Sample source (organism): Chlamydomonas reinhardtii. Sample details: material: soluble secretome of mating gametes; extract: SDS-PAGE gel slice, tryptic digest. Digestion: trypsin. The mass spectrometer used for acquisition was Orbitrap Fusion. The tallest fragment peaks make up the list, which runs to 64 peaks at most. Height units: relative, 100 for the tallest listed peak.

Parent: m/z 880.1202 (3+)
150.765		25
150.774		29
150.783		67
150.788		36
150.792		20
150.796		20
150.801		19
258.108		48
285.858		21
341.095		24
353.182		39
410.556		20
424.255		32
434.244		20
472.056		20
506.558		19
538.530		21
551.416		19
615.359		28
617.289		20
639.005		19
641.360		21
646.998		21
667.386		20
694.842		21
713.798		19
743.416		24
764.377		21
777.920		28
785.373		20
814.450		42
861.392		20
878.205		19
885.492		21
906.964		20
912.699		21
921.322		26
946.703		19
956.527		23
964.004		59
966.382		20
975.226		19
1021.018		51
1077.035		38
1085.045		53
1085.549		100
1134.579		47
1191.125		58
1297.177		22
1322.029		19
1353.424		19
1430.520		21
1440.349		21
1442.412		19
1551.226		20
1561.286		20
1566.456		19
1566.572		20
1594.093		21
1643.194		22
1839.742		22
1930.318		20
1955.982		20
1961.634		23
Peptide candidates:
- EQLVQDLEEAREELAAAQGAAAVAR (prob. 0.99)
Modified residues: none
Theoretical neutral mass: 2637.3358 Da
Protein's organism: Chlamydomonas reinhardtii
Neutral mass: 2637.339 Da
Labelled peaks:
1085.549 → y21^2 isotope
1191.125 → y23^2
1085.045 → y21^2
1021.018 → y20^2
258.108 → b2
1134.579 → y22^2
814.450 → y9
353.182 → b3-H2O
777.920 → y16^2
615.359 → y7
743.416 → y8
956.527 → y11
885.492 → y10
785.373 → b13^2
906.964 → y18^2